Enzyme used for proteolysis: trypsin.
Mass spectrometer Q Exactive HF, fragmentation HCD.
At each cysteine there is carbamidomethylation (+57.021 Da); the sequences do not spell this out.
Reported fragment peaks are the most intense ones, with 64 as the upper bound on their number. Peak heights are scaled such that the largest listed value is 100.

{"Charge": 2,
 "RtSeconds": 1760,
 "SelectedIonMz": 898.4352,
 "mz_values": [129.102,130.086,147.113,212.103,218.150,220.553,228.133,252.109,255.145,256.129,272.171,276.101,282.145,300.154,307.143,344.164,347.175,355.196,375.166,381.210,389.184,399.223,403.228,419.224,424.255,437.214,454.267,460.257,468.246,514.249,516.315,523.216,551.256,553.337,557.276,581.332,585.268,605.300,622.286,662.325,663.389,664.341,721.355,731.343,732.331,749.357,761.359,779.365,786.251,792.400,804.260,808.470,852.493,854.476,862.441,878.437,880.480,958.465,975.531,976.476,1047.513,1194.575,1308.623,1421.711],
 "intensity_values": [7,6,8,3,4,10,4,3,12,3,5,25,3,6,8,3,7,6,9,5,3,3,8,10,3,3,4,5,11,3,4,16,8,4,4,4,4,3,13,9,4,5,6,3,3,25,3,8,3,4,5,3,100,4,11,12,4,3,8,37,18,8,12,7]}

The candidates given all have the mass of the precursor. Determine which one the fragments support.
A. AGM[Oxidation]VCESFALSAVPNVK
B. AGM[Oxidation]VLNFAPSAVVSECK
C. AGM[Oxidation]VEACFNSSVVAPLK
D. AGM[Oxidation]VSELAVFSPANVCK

Candidate B.

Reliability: 0.99
Assignments: y1-H2O = 129.102, y1-NH3 = 130.086, y1 = 147.113, b3-CH4SO = 212.103, internal-APS = 256.129, b3 = 276.101, y2 = 307.143, a4 = 347.175, internal-PSAV = 355.196, b4 = 375.166, b5-CH4SO = 424.255, internal-PSAVV = 454.267, y4 = 523.216, b6-NH3 = 585.268, y5 = 622.286, y6 = 721.355, b7-NH3 = 732.331, b7 = 749.357, y9-H2O = 958.465, y9 = 976.476, y10 = 1047.513, y11 = 1194.575, y12 = 1308.623, y13 = 1421.711